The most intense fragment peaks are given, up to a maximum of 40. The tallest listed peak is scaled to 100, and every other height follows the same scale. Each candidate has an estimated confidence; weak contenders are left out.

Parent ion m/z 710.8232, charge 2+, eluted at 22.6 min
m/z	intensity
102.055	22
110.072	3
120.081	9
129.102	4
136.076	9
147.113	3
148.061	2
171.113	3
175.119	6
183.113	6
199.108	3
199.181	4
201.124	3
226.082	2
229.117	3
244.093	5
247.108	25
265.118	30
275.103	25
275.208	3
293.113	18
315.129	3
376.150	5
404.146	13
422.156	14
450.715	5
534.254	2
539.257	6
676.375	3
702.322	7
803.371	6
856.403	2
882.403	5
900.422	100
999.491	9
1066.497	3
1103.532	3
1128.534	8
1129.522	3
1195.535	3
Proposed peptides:
#1 EYEVPTYGYGSR (very high)
Modifications: none; Calculated mass: 1419.6307 Da; Precursor mass error: +0.8 ppm; Share of listed intensity explained: 74%; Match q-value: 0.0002; Protein match: Nucleoredoxin (BN1205_023230, A0A0F7UXJ4); Taxon: Toxoplasma gondii; Measured neutral mass: 1419.632 Da
Annotation: 900.422 -> y_8, 265.118 -> a_2, 275.103 -> b_2-H2O, 102.055 -> a_1, 293.113 -> b_2, 422.156 -> b_3, 404.146 -> b_3-H2O, 136.076 -> imm(Y), 999.491 -> y_9, 1128.534 -> y_10, 702.322 -> y_6, 803.371 -> y_7, 539.257 -> y_5, 175.119 -> y_1, 450.715 -> y_8++, 199.108 -> int PT, 229.117 -> int EV, 171.113 -> int PT-CO, 201.124 -> int EV-CO

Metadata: Source organism: Toxoplasma gondii RH. Sample conditions: strain: RH TIR1; material: tachyzoites grown in human foreskin fibroblasts; genotype: VMP1 auxin-inducible degron, HA-tagged; treatment: no auxin (IAA); time: 48 h post-infection; extract: anti-HA immunoprecipitate. Proteins were cut into peptides with trypsin. Setup: Q Exactive HF, HCD.